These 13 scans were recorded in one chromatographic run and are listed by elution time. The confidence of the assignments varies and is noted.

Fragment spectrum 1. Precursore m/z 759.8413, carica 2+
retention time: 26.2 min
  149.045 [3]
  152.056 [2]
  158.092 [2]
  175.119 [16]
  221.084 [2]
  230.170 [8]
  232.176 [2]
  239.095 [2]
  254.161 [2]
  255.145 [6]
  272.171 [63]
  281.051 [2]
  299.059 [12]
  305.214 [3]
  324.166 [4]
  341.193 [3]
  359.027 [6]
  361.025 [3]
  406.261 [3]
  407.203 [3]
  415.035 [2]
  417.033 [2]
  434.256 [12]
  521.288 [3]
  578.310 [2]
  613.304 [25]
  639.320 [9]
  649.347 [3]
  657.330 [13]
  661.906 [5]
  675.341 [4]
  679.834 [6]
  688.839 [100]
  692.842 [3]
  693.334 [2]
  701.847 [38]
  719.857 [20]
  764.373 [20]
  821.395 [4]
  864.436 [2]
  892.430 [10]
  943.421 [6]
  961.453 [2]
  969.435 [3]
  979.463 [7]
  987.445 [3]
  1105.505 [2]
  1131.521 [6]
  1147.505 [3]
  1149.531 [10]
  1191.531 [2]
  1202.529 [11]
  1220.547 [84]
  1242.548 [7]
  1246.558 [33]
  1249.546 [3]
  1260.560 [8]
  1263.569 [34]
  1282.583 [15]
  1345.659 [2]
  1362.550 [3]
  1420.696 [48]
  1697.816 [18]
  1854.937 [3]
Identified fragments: 175.119 y1, 272.171 y2, 434.256 b1, 521.288 b2, 578.310 b3, 649.347 b4, 764.373 b5, 821.395 b6, 892.430 b7, 979.463 b8, 158.092 y1-NH3, 254.161 y2-H2O, 255.145 y2-NH3, 341.193 y3-H3PO4, 657.330 y7-H3PO4, 987.445 y11-H3PO4, 961.453 b8-H2O, 1149.531 b10-H3PO4, 406.261 a1, 864.436 a7, 305.214 whole tag
Call: [TMTpro]-ESGADGASTS[Phospho]PR (98%)
Molecular formula: C51[13C]7H97N16[15N]2O27P; Protein: Transcriptional adapter 3 (Tada3, Q8R0L9)

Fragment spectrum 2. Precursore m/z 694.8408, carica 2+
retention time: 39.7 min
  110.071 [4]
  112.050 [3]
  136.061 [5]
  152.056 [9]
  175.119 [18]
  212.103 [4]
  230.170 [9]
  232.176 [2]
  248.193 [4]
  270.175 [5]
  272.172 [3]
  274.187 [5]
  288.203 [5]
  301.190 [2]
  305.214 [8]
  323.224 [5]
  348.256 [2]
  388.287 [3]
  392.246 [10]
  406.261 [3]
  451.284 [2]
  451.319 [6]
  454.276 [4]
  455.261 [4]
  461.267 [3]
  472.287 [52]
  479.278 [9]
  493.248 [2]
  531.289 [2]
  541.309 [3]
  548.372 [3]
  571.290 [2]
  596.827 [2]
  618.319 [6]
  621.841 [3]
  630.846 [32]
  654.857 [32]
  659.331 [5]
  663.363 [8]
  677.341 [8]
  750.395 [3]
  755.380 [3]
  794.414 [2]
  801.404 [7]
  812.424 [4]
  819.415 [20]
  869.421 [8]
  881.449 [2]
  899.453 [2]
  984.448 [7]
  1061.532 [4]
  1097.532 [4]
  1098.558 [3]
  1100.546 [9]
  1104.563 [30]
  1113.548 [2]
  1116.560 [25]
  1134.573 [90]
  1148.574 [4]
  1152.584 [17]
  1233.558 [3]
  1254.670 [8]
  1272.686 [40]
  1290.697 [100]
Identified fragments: 175.119 y1, 288.203 y2, 472.287 y4, 392.246 b1, 479.278 b2, 663.363 b4, 750.395 b5, 454.276 y4-H2O, 455.261 y4-NH3, 541.309 y5-H3PO4, 812.424 y8-H3PO4, 899.453 y9-H3PO4, 461.267 b2-H2O, 819.415 b6-H3PO4, 451.284 a2, 305.214 whole tag
Call: [TMTpro]-SSPSSS[Phospho]PSLR (99%)
Molecular formula: C48[13C]7H95N14[15N]2O23P; Protein: Protein Aster-A (Gramd1a, Q8VEF1)

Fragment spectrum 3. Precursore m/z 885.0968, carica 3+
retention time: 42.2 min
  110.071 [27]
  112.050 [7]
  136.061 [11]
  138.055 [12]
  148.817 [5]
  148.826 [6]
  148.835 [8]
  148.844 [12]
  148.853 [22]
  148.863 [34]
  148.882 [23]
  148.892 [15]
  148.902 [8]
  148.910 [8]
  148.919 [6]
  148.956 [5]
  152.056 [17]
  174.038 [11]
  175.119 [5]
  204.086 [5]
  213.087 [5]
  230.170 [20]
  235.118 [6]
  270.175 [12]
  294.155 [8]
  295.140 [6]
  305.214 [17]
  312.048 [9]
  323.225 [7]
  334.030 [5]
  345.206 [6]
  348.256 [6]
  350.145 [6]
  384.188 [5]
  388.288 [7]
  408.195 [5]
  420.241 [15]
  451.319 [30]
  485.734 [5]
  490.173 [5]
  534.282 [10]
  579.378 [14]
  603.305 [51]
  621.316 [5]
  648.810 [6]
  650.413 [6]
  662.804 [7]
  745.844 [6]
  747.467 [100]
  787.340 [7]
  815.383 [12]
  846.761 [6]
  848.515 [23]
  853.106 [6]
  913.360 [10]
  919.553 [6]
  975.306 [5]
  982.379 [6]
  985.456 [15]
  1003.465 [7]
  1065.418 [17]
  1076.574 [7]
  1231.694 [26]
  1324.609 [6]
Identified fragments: 451.319 y1, 579.378 y2, 650.413 y3, 747.467 y4, 848.515 y5, 919.553 y6, 1231.694 y9, 420.241 b1, 534.282 b2, 913.360 b5, 603.305 b3-H3PO4, 815.383 b5-H3PO4, 982.379 b6-H2O, 1003.465 b7-H3PO4, 1324.609 b10-H3PO4, 662.804 b10-H3PO4 2+, 213.087 int PD, 235.118 int HP, 384.188 int PSQA, 110.071 immonium H, 305.214 whole tag
Call: [TMTpro]-DNS[Phospho]PDSTPSHPSQATPAQK[TMTpro] (99%)
Molecular formula: C96[13C]14H176N27[15N]4O42P; Protein: Ankyrin repeat domain 12 (Ankrd12, G5E893)

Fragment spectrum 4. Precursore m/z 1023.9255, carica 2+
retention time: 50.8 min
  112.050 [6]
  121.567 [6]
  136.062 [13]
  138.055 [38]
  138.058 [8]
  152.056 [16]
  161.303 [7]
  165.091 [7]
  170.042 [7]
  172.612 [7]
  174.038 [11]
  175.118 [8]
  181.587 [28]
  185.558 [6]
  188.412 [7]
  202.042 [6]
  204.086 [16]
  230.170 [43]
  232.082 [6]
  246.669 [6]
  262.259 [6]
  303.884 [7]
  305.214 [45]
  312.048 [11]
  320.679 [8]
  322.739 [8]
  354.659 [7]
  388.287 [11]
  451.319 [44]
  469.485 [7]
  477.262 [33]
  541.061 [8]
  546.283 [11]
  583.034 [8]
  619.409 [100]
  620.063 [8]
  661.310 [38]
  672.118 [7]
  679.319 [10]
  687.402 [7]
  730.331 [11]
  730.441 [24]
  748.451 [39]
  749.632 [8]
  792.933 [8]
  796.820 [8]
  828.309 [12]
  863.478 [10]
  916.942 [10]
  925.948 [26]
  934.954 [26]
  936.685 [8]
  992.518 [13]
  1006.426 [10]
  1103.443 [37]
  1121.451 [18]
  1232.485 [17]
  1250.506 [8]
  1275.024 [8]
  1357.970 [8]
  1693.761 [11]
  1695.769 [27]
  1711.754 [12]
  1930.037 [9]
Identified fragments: 451.319 y1, 619.409 y3, 748.451 y4, 863.478 y5, 992.518 y6, 477.262 b2, 730.441 y4-H2O, 546.283 b3-H3PO4, 661.310 b4-H3PO4, 828.309 b5-H3PO4, 305.214 whole tag
Call: [TMTpro]-GDS[Phospho]DS[Phospho]EEDEPAK[TMTpro] (99%)
Molecular formula: C65[13C]14H127N15[15N]4O39P2; Protein: Papillary Renal Cell carcinoma (Translocation-associated) (Prcc, Q9EQC8)

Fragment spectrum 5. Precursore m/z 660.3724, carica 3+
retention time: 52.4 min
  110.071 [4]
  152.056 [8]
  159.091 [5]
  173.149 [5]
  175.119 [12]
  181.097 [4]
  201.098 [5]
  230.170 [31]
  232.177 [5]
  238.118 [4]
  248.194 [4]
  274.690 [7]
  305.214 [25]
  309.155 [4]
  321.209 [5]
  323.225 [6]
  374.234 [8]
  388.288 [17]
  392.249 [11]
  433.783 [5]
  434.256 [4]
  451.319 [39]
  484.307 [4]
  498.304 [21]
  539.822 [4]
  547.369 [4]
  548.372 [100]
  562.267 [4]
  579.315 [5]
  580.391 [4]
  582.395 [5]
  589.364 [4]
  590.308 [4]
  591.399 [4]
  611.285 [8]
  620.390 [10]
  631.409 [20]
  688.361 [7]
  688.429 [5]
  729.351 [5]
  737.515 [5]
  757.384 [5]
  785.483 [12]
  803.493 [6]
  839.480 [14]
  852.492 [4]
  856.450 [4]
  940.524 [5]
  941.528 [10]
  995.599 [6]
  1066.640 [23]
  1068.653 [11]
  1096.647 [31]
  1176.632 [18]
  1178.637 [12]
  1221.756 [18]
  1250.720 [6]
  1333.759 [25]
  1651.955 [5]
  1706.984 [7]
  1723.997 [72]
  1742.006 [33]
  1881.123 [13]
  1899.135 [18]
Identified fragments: 451.319 y1, 548.372 y2, 274.690 y2 2+, 737.515 b1, 433.783 b2 2+, 995.599 b3, 498.304 b3 2+, 1096.647 b4, 1250.720 b6, 631.409 y3-H3PO4, 688.429 y4-H3PO4, 785.483 y5-H3PO4, 539.822 b4-H2O 2+, 1333.759 b7-H3PO4, 1068.653 a4, 305.214 whole tag
Call: [TMTpro]-K[TMTpro]EETPGT[Phospho]PK[TMTpro] (95%)
Molecular formula: C66[13C]21H147N14[15N]6O28P; Protein: Translocation protein SEC62 (Sec62, Q8BU14)

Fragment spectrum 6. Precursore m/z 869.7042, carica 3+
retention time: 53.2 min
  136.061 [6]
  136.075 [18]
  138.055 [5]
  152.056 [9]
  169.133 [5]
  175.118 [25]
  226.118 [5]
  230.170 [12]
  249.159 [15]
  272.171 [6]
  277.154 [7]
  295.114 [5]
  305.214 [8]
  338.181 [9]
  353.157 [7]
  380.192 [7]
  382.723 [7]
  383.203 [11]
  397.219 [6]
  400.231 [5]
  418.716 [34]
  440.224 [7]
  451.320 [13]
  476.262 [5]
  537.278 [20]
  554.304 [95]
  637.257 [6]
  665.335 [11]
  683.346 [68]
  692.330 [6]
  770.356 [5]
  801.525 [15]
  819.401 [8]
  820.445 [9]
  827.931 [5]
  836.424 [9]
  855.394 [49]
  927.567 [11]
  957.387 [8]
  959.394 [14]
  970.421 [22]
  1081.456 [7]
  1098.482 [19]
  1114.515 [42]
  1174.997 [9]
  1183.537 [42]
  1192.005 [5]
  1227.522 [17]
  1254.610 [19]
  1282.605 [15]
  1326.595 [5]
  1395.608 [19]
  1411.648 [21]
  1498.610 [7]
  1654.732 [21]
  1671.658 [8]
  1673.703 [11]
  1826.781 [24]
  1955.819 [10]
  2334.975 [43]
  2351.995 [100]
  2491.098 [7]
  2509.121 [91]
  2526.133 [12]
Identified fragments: 175.118 y1, 400.231 y3, 554.304 y5, 683.346 y6, 855.394 y8, 970.421 y9, 1098.482 y10, 1227.522 y11, 1326.595 y12, 836.424 b4, 418.716 b4 2+, 1114.515 b6, 383.203 y3-NH3, 440.224 y4-NH3, 537.278 y5-NH3, 665.335 y6-H2O, 1081.456 y10-NH3, 1395.608 y13-H3PO4, 1673.703 y15-H3PO4, 959.394 y17-H3PO4 2+, 819.401 b4-NH3, 1183.537 b7-H3PO4, 1282.605 b8-H3PO4, 1411.648 b9-H3PO4, 770.356 b10-H3PO4 2+, 1654.732 b11-H3PO4, 1826.781 b13-H3PO4, 1955.819 b14-H3PO4, 226.118 int PQ, 380.192 int PGPQ, 136.075 immonium Y, 305.214 whole tag
Call: [TMTpro]-MREDYDS[Phospho]VEQDGDEPGPQR (99%)
Molecular formula: C97[13C]7H161N28[15N]2O44PS; Protein: RNA-binding protein 8A (Rbm8a, Q9CWZ3)

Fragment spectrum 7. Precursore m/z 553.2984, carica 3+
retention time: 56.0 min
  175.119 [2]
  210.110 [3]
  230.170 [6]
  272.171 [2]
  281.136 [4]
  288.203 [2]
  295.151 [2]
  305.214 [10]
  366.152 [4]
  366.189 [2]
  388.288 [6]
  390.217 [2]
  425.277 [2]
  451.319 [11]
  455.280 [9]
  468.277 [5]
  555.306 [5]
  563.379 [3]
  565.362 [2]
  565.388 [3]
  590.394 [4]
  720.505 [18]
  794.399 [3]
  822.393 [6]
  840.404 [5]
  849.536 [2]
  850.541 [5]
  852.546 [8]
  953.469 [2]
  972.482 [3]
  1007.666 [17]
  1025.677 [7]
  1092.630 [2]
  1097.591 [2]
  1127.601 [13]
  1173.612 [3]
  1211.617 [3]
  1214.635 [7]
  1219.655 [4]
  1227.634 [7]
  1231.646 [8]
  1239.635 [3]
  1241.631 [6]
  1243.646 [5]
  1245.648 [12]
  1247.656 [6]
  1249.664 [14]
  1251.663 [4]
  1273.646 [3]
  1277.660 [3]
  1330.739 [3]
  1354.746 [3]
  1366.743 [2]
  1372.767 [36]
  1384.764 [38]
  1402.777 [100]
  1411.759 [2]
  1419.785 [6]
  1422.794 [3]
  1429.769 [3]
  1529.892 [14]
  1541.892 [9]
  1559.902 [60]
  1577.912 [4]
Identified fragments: 451.319 y1, 720.505 y3, 425.277 y4 2+, 468.277 b1, 555.306 b2, 590.394 y2-NH3, 1092.630 y7-H3PO4, 840.404 b5-H3PO4, 305.214 whole tag
Call: [TMTpro]-YSSS[Phospho]EIRK[TMTpro] (45%); or [TMTpro]-YSS[Phospho]SEIRK[TMTpro] (40%); or something else (15%)
Positional isomers that this scan does not fully resolve.
Protein: Dedicator of cytokinesis protein 8 (Dock8, Q8C147)

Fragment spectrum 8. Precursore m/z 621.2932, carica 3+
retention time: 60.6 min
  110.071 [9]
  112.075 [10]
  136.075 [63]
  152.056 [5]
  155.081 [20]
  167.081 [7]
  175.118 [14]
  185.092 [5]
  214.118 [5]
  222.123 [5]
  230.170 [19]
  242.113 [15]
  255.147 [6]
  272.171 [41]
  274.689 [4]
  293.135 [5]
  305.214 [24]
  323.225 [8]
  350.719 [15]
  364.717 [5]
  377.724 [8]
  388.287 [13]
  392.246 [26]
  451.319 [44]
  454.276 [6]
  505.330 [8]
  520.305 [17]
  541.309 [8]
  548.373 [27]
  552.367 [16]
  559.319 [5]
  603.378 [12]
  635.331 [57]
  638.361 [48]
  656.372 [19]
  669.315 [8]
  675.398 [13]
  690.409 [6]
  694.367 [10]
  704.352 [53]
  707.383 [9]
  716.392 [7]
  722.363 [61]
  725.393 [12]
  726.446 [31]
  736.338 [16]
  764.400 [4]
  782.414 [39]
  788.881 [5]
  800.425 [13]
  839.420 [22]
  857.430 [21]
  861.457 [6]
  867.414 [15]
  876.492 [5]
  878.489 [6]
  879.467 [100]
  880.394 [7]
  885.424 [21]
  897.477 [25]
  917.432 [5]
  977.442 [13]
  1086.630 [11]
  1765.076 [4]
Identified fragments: 175.118 y1, 272.171 y2, 736.338 y6, 880.394 y8, 977.442 y9, 392.246 b1, 520.305 b2, 635.331 b3, 722.363 b4, 885.424 b5, 255.147 y2-NH3, 454.276 y4-H3PO4, 541.309 y5-H3PO4, 638.361 y6-H3PO4, 725.393 y7-H3PO4, 782.414 y8-H3PO4, 879.467 y9-H3PO4, 704.352 b4-H2O, 867.414 b5-H2O, 694.367 a4, 857.430 a5, 155.081 int PG, 167.081 int SP-H2O, 185.092 int SP, 242.113 int PGS, 136.075 immonium Y, 305.214 whole tag
Call: [TMTpro]-SQDSYPGSPSLS[Phospho]PR (95%)
Molecular formula: C70[13C]7H122N19[15N]2O30P; Protein: Ran-binding protein 10 (Ranbp10, Q6VN19)

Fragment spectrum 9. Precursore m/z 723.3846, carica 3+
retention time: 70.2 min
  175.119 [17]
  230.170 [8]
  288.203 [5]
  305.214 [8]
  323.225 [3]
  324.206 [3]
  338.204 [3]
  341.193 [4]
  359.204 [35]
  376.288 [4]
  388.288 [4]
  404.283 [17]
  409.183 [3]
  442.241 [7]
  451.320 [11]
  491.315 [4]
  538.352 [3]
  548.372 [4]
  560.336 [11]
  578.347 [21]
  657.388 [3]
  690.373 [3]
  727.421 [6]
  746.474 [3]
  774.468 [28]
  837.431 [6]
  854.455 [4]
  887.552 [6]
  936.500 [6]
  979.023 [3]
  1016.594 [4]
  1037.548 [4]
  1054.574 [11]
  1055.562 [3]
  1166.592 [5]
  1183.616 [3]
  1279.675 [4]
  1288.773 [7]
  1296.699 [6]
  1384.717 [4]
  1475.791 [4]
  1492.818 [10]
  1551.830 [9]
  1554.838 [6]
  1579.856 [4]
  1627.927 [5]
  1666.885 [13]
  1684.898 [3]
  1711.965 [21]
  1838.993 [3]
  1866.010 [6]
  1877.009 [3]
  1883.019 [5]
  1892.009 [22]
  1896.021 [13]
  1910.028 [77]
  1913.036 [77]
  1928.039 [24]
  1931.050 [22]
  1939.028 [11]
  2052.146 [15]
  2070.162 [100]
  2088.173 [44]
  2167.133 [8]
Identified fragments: 175.119 y1, 359.204 y3, 404.283 b1, 491.315 b2, 578.347 b3, 774.468 b5, 887.552 b6, 1016.594 b7, 341.193 y3-H2O, 442.241 y4-H3PO4, 854.455 y7-H3PO4, 1054.574 y9-H3PO4, 1183.616 y10-H3PO4, 1296.699 y11-H3PO4, 1492.818 y13-H3PO4, 1579.856 y14-H3PO4, 1666.885 y15-H3PO4, 560.336 b3-H2O, 657.388 b4-H2O, 1711.965 b13-H3PO4, 376.288 a1, 746.474 a5, 305.214 whole tag
Call: [TMTpro]-VSSPVLETVQQRT[Phospho]PSR (95%)
Molecular formula: C83[13C]7H156N25[15N]2O32P; Protein: Serine/arginine repetitive matrix protein 2 (Srrm2, Q8BTI8)

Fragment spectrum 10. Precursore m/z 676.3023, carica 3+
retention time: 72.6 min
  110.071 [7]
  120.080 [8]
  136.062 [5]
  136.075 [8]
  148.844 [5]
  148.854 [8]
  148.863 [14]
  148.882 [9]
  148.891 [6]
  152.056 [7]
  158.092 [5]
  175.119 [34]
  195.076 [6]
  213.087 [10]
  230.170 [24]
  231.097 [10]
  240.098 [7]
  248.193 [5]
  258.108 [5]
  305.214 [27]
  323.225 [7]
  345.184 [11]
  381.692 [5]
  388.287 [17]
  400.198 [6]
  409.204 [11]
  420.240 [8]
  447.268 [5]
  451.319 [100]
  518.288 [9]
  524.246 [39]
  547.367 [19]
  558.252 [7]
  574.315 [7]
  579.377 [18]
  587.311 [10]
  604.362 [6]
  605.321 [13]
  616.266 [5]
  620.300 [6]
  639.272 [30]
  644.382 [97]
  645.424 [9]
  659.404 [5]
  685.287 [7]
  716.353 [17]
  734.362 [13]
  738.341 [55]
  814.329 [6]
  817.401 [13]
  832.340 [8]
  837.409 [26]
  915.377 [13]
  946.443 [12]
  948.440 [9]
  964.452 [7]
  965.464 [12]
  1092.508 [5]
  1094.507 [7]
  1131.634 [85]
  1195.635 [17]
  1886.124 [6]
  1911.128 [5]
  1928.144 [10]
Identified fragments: 175.119 y1, 524.246 y4, 639.272 y5, 738.341 y6, 837.409 y7, 965.464 y8, 1094.507 y9, 616.266 b3, 832.340 b5, 158.092 y1-NH3, 948.440 y8-NH3, 518.288 b3-H3PO4, 605.321 b4-H3PO4, 685.287 b4-H2O, 734.362 b5-H3PO4, 814.329 b5-H2O, 915.377 b6-H2O, 964.452 b7-H3PO4, 1092.508 b8-H3PO4, 120.080 immonium F, 305.214 whole tag
Call: [TMTpro]-SS[Phospho]GSETEQVVDFSDR (60%); or [TMTpro]-S[Phospho]SGSETEQVVDFSDR (40%)
Positional isomers that this scan does not fully resolve.
Protein: Histone acetyltransferase KAT7 (Kat7, Q5SVQ0)

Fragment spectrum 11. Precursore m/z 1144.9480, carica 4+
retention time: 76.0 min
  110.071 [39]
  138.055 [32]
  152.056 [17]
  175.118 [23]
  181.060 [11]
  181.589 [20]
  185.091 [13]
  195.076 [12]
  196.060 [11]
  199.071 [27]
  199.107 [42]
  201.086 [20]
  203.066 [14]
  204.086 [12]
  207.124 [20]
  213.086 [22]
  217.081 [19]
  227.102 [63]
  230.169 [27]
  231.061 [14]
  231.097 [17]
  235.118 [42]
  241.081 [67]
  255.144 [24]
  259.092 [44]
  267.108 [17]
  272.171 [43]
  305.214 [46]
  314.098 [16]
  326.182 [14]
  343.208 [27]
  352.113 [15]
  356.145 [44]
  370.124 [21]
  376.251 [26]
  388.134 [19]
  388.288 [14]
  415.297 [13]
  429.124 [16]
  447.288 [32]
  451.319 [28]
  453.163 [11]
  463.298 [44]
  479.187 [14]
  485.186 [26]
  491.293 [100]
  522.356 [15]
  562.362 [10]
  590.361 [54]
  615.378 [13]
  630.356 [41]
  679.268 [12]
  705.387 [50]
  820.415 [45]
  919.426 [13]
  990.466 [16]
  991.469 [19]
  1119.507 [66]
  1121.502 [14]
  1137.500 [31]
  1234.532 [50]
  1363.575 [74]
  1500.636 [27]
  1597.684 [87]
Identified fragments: 175.118 y1, 272.171 y2, 343.208 y3, 630.356 y6, 919.426 y8, 990.466 y9, 1119.507 y10, 1234.532 y11, 1363.575 y12, 1500.636 y13, 1597.684 y14, 491.293 b1, 590.361 b2, 705.387 b3, 820.415 b4, 1137.500 b7, 255.144 y2-NH3, 326.182 y3-NH3, 463.298 a1, 562.362 a2, 185.091 int DP-CO, 199.071 int DT-H2O, 199.107 int PE-CO, 201.086 int EA, 203.066 int DS, 207.124 int PH-CO, 213.086 int DP, 217.081 int DT, 227.102 int PE, 231.061 int DD, 231.097 int EE-CO, 235.118 int PH, 241.081 int EE-H2O, 259.092 int EE, 267.108 int HE, 356.145 int PEE, 370.124 int EEE-H2O, 388.134 int EEE, 479.187 int PHED, 485.186 int PEEE, 679.268 int PHEDEA, 110.071 immonium H, 305.214 whole tag, 991.469 y9 iso1
Call: [TMTpro]-WVDDSDDSGDTDDPEEEEEEAET[Phospho]PHEDEAC[Carbamidomethyl]ESSIAPR (55%); or [TMTpro]-WVDDSDDS[Phospho]GDTDDPEEEEEEAETPHEDEAC[Carbamidomethyl]ESSIAPR (20%); or [TMTpro]-WVDDSDDSGDT[Phospho]DDPEEEEEEAETPHEDEAC[Carbamidomethyl]ESSIAPR (10%); or something else (15%)
Positional isomers that this scan does not fully resolve.
Protein: cGMP-inhibited 3',5'-cyclic phosphodiesterase 3A (Pde3a, Q9Z0X4)

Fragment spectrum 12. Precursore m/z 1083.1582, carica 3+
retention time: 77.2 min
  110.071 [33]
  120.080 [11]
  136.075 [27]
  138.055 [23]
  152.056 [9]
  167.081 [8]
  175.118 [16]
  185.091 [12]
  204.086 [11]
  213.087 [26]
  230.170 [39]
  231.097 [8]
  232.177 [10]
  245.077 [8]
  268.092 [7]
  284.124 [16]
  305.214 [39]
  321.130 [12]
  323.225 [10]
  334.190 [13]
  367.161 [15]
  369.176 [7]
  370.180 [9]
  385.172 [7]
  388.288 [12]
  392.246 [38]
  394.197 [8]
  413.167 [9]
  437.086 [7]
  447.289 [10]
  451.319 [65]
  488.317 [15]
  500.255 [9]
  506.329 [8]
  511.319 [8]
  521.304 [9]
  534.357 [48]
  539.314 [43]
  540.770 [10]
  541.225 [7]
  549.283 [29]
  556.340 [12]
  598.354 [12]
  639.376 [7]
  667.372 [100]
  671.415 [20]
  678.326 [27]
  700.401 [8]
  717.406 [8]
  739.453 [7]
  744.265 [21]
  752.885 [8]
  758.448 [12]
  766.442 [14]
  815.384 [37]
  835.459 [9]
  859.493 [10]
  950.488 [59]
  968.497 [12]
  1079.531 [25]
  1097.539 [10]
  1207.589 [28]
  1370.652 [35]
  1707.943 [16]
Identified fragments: 451.319 y1, 598.354 y2, 392.246 b1, 539.314 b2, 667.372 b3, 766.442 b4, 534.357 y2-CH4SO, 671.415 y3-CH4SO, 717.406 y3-H2O, 758.448 y4-CH4SO, 859.493 y5-CH4SO, 521.304 b2-H2O, 835.459 b5-H3PO4, 950.488 b6-H3PO4, 1079.531 b7-H3PO4, 1207.589 b8-H3PO4, 1370.652 b9-H3PO4, 511.319 a2, 639.376 a3, 185.091 int PD-CO, 213.087 int PD, 245.077 int DE, 284.124 int PDA, 385.172 int PDAT, 110.071 immonium H, 120.080 immonium F, 136.075 immonium Y, 305.214 whole tag
Call: [TMTpro]-SFQVS[Phospho]DEQYPDATDEDLTSHM[Oxidation]K[TMTpro] (55%); or [TMTpro]-SFQVSDEQYPDATDEDLTS[Phospho]HM[Oxidation]K[TMTpro] (20%); or [TMTpro]-SFQVSDEQYPDATDEDLT[Phospho]SHM[Oxidation]K[TMTpro] (15%); or [TMTpro]-SFQVSDEQYPDAT[Phospho]DEDLTSHM[Oxidation]K[TMTpro] (5%)
Positional isomers that this scan does not fully resolve.
Protein: Osteopontin (Spp1, P10923)

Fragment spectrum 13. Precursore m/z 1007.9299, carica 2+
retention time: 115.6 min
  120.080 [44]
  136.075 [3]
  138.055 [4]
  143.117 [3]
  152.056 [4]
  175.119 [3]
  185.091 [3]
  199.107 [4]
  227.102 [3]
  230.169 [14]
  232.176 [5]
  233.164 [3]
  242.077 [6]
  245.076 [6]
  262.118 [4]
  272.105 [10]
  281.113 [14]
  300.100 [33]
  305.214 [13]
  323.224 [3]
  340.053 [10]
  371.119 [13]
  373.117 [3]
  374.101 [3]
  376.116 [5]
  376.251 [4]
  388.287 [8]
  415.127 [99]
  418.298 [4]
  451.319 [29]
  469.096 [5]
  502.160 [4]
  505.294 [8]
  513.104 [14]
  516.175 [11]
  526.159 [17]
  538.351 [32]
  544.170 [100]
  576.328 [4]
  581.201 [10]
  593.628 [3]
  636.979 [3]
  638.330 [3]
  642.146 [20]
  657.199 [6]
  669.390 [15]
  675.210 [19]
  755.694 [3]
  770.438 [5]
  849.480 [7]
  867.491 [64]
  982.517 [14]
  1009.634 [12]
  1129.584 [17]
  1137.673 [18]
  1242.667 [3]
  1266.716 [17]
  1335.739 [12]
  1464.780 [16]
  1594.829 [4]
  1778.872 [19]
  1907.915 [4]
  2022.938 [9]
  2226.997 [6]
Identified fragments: 451.319 y1, 538.351 y2, 669.390 y3, 770.438 y4, 867.491 y5, 982.517 y6, 1129.584 y7, 1242.667 y8, 513.104 b4, 642.146 b5, 849.480 y5-H2O, 300.100 b3-H3PO4, 415.127 b4-H3PO4, 544.170 b5-H3PO4, 675.210 b6-H3PO4, 199.107 int PT, 245.076 int DE, 340.053 int S[Phospho]GD, 376.116 int DEM, 469.096 int S[Phospho]GDE, 120.080 immonium F, 305.214 whole tag
Call: [Acetyl]-MS[Phospho]GDEMIFDPTMSK[TMTpro] (99%)
Molecular formula: C76[13C]7H133N16[15N]2O31PS3; Protein: Eukaryotic translation initiation factor 2 subunit 2 (Eif2s2, Q99L45)

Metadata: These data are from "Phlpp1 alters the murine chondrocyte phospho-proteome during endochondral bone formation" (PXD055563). In terms of species, the sample is from Mus musculus. Sample conditions: material: chondrocytes; extract: phosphopeptide enriched (Fe-NTA); fraction: 12. The protease here was trypsin. The data come from Orbitrap Fusion Lumos.